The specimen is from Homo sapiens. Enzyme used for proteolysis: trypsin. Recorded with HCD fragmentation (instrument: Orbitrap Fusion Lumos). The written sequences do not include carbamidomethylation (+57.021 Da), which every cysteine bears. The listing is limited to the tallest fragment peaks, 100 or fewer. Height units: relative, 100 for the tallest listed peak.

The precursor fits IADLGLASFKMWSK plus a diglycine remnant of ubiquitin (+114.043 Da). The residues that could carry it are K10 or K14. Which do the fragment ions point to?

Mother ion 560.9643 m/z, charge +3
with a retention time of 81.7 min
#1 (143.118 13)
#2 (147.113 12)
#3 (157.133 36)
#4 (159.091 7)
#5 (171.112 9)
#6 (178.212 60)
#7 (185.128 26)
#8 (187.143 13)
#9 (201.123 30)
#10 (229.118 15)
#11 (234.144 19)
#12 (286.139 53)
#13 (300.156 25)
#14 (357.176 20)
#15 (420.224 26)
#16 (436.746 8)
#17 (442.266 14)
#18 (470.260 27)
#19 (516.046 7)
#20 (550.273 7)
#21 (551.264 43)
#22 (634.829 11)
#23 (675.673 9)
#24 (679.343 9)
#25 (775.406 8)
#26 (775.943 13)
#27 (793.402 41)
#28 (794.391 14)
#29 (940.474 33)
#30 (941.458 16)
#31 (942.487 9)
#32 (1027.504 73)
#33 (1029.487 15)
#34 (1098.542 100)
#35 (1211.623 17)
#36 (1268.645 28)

With the modification on K10 there is a fit to y2+ at 234.144, y3+ at 420.224 and y4+ at 551.264; with it on K14 there is not. Modification site K10, peptide IADLGLASFK(+114.04)MWSK.

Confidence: 0.99
Matched peaks: internal-LG-CO at 143.12, y1+ at 147.11, a2+ at 157.13, immonium W at 159.09, internal-LG at 171.11, b2+ at 185.13, internal-DL-CO at 201.12, internal-DL at 229.12, y2+ at 234.14, internal-DLG at 286.14, b3+ at 300.16, internal-ADLG at 357.18, y3+ at 420.22, a5+ at 442.27, b5+ at 470.26, y4+ at 551.26, y10++ at 634.83, y5+ at 793.40, y6+ at 940.47, y7+ at 1027.50, y8+ at 1098.54, y9+ at 1211.62, y10+ at 1268.65